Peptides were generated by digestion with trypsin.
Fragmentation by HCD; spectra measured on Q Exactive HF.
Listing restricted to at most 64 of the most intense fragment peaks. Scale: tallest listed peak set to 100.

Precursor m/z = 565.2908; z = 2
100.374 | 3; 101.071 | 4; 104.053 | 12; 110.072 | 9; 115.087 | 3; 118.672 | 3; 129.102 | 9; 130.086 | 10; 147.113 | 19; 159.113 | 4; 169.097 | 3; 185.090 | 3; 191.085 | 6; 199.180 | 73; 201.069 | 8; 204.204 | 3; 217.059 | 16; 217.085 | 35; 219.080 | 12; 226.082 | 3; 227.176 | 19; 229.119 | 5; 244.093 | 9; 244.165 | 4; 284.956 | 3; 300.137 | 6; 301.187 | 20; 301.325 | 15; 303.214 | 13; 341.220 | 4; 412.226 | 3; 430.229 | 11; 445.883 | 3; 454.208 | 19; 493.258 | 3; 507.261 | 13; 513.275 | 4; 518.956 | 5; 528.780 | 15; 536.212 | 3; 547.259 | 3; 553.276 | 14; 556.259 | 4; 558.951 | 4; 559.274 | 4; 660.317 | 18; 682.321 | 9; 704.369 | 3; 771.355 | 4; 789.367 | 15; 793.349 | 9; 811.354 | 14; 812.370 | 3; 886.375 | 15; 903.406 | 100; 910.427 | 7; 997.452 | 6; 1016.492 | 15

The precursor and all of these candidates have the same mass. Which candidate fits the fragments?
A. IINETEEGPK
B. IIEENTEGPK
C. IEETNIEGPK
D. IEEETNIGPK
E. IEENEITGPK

A - IINETEEGPK. Matched b and y fragment ions: 11 for A, 7 for B, 5 for C, 4 for D and 4 for E.

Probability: 99%
Peak annotations:
* 129.102 = y1-H2O
* 130.086 = y1-NH3
* 147.113 = y1
* 199.180 = a2
* 226.082 = internal-NE-H2O
* 227.176 = b2
* 244.093 = internal-NE
* 244.165 = y2
* 301.187 = y3
* 341.220 = b3
* 430.229 = y4
* 559.274 = y5
* 660.317 = y6
* 771.355 = y7-H2O
* 789.367 = y7
* 812.370 = b7-NH3
* 886.375 = y8-NH3
* 903.406 = y8
* 1016.492 = y9